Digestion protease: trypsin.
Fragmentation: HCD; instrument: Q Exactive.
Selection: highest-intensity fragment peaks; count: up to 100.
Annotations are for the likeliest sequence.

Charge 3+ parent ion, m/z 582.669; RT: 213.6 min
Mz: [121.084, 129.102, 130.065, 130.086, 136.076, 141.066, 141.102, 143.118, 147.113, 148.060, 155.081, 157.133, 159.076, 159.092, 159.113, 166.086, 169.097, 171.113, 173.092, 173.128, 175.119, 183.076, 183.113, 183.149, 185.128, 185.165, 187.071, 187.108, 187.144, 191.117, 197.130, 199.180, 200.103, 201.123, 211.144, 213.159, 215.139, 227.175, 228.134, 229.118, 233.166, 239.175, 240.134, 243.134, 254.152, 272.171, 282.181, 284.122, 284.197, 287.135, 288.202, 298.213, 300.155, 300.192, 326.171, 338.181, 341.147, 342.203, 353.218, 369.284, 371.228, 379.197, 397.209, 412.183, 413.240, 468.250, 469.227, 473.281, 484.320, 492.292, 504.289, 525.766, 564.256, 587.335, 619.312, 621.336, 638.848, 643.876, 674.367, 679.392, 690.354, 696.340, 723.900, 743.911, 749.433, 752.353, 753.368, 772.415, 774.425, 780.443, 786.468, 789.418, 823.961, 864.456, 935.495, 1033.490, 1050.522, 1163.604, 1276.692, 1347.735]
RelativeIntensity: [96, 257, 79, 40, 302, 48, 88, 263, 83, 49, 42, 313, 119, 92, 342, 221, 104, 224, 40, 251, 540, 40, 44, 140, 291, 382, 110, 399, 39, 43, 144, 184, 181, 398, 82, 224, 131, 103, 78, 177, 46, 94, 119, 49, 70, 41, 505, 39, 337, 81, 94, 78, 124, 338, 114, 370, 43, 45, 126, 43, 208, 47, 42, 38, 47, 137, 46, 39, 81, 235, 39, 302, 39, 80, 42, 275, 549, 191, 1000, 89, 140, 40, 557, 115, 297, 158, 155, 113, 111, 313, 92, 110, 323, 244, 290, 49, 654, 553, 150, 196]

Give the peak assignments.
175.119 y1 +R
288.202 y2 +L
492.292 y4 +GF
621.336 y5 +E
749.433 y6 +K
864.456 y7 +D
935.495 y8 +A
468.250 y8²⁺
1050.522 y9 +D
525.766 y9²⁺
1163.604 y10 +L
1276.692 y11 +I
638.848 y11²⁺
1347.735 y12 +A
674.367 y12²⁺
723.900 y13²⁺ +V
780.443 y14²⁺ +L
823.961 y15²⁺ +S
187.108 b2 +VS
300.192 b3 +L
1033.490 y9-NH3
169.097 b2-H2O
282.181 b3-H2O
159.113 a2
143.118 internal VA-CO
157.133 internal AI-CO
159.076 internal DA-CO
171.113 internal VA
173.128 internal SL-CO
183.113 internal SL-H2O
185.128 internal AI
185.165 internal LV-CO
187.071 internal DA
199.180 internal IL-CO
201.123 internal SL
213.159 internal LV
227.175 internal IL
229.118 internal LD
284.197 internal LVA
298.213 internal AIL
300.155 internal LDA
342.203 internal ILD
371.228 internal SLVA
413.240 internal AILD

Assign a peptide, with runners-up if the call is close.
VSLVAILDADKEGFLR
Confidence: 99%

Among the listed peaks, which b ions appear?
b2 and b3.

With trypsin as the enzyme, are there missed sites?
Uncut after K11; total 1.